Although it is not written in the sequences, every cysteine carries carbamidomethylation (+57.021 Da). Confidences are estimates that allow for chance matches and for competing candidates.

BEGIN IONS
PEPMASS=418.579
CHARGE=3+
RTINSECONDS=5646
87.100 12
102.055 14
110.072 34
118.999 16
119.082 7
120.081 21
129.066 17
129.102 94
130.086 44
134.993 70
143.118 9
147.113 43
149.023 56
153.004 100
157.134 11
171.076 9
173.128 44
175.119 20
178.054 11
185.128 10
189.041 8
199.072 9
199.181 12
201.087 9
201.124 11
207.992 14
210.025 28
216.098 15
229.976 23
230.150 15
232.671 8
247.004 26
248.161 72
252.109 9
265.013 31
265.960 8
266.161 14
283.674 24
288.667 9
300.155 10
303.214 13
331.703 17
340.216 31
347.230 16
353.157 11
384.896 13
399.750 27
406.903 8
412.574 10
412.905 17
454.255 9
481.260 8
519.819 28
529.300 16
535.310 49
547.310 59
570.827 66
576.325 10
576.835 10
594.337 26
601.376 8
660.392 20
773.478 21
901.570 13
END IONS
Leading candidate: TNHKLIEAVTK, firm, 99%
Formula: C55H96N16O17; Matched intensity: 43%; Bonds covered: 9 of 10; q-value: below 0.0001; Protein match: Large ribosomal subunit protein bL19 (rplS, P66082); Protein's organism: Staphylococcus aureus; Measured neutral mass: 1252.715 Da; Order taken from the database: E7-A8
Identified fragments: y1-H2O = 129.102, y2 = 248.161, y5 = 547.310, y1-NH3 = 130.086, y1 = 147.113, immonium H = 110.072, y9(2+) = 519.819, b5 = 594.337, y7 = 773.478, y6 = 660.392, precursor-NH3(3+) = 412.905, y3 = 347.230, y5-H2O = 529.300, b2 = 216.098, y2-H2O = 230.150, immonium E = 102.055, y10(3+) = 384.896, y8 = 901.570, b3 = 353.157, y4-NH3(2+) = 201.124, precursor-H2O(3+) = 412.574, y10(2+) = 576.835, b5-H2O = 576.325, internal EAV = 300.155, b2-NH3 = 199.072, b8(2+) = 454.255, b5-H2O(2+) = 288.667

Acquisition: Species of origin: Staphylococcus aureus. Experimental condition: material: cytoplasmic proteins; method: label-free nanoLC-MS/MS. Enzymatic digestion was performed using trypsin.